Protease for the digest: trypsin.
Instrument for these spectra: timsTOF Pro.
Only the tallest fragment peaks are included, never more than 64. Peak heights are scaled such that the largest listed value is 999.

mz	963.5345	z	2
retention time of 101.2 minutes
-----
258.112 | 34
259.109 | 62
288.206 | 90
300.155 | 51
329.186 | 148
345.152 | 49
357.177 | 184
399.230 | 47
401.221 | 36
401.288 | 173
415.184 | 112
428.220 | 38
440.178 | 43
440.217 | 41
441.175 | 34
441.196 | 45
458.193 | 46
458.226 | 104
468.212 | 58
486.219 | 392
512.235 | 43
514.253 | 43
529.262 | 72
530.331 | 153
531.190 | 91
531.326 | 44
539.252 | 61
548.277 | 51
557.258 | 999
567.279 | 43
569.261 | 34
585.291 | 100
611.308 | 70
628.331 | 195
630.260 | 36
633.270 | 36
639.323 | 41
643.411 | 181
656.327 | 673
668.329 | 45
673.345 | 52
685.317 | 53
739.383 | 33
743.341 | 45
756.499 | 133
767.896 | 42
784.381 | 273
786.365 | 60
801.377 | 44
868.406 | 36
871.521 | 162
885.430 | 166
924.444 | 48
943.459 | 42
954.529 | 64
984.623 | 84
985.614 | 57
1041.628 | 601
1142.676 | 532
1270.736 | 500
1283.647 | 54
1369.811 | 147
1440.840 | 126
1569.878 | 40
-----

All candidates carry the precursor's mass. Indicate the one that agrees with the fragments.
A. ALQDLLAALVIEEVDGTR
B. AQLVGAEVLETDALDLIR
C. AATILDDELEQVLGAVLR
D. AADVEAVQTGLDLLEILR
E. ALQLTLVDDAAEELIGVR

The answer is D. How many b and y ions match? 1 for A, 2 for B, 2 for C, 20 for D and 0 for E.

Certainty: almost certain
Identified fragments: 288.21 -> y2 | 401.29 -> y3 | 530.33 -> y4 | 643.41 -> y5 | 756.50 -> y6 | 871.52 -> y7 | 1041.63 -> y9 | 1142.68 -> y10 | 1270.74 -> y11 | 1369.81 -> y12 | 1440.84 -> y13 | 1569.88 -> y14 | 258.11 -> b3 | 357.18 -> b4 | 486.22 -> b5 | 557.26 -> b6 | 656.33 -> b7 | 784.38 -> b8 | 885.43 -> b9 | 1283.65 -> b13 | 468.21 -> b5-H2O | 539.25 -> b6-H2O | 868.41 -> b9-NH3 | 924.44 -> b10-H2O | 458.23 -> a5 | 529.26 -> a6 | 628.33 -> a7 | 954.53 -> prec-H2O++ | 300.16 -> int(VEA) | 415.18 -> int(ADVE)